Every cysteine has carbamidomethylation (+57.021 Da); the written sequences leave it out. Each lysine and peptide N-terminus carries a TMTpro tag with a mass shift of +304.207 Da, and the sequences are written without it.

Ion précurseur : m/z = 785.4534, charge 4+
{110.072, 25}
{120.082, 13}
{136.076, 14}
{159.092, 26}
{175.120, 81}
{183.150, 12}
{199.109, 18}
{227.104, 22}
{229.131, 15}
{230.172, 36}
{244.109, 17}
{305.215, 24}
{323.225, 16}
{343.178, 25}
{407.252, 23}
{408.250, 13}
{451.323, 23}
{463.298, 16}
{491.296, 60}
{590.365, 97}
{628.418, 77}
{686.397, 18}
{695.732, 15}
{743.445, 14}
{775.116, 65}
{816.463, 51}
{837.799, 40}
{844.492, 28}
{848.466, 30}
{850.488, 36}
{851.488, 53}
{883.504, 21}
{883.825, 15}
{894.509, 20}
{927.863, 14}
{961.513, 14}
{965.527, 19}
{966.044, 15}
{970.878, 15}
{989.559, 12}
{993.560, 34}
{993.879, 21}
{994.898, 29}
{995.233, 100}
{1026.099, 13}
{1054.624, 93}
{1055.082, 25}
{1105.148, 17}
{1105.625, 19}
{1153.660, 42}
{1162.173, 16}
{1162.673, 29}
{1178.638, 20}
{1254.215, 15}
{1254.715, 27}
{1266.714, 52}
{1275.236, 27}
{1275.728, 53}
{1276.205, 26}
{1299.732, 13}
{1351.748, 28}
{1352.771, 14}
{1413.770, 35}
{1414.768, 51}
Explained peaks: 159.092 [immonium W], 175.120 [y1], 199.109 [internal PT], 227.104 [internal PE], 229.131 [y2-NH3], 305.215 [cleaved tag], 463.298 [a1], 491.296 [b1], 590.365 [b2], 628.418 [y6], 695.732 [b16(3+)], 743.445 [y7], 775.116 [y22(3+)], 816.463 [b4], 837.799 [b20(3+)], 844.492 [y8], 850.488 [y24(3+)], 851.488 [y16(2+)], 883.504 [y25(3+)], 1026.099 [y19-NH3(2+)], 1054.624 [y10], 1153.660 [y22-NH3(2+)], 1162.173 [y22(2+)], 1162.673 [y22(2+)+i], 1254.715 [y12], 1266.714 [y24-NH3(2+)]
Hits:
#1 WVPEPTGPLRPPRPAEPITDVAVIAR	90%
Calculated mass: 3137.7674 Da
Matched intensity: 53%
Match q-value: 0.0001
From protein: DENN domain-containing protein 4B (Dennd4b, Q3U1Y4)
Species: Mus musculus
Order taken from the database: P3-E4, P5-R10, P11-P14, A15-E16, P17-I18, V21-A25

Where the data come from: Source organism: Mus musculus. Sample conditions: material: medial prefrontal cortex. Proteolytic enzyme: trypsin. The instrument used was Orbitrap Fusion Lumos.